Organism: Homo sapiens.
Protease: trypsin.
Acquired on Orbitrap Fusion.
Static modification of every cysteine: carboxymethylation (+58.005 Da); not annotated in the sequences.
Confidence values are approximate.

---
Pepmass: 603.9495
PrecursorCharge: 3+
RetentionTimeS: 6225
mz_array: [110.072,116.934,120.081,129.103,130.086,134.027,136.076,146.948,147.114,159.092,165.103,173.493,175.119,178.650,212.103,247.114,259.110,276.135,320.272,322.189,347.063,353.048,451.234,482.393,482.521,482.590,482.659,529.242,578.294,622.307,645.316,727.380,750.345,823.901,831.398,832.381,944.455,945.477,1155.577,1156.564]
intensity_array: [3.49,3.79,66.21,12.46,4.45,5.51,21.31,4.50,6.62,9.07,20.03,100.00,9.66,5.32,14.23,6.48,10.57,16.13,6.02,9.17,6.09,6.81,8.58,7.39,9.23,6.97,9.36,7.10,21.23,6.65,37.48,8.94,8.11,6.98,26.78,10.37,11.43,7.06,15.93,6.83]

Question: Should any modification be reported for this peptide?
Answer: No modifications to list.

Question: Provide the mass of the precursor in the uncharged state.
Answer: 1808.827 Da, i.e. (m/z − 1.00728) × 3.

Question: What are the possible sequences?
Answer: FQEYSPNLWGHEFR
Chance of being right: 99%

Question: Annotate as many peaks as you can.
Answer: [(110.072, "Imm-H"), (120.081, "Imm-F"), (136.076, "Imm-Y"), (159.092, "Imm-W"), (175.119, "y1"), (212.103, "internal PN"), (259.110, "b2-NH3"), (276.135, "b2"), (322.189, "y2"), (451.234, "y3"), (578.294, "y9(2+)"), (645.316, "y5"), (831.398, "y6"), (1155.577, "y9")]

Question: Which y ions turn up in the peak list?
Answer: y1, y2, y3, y5, y6 and y9.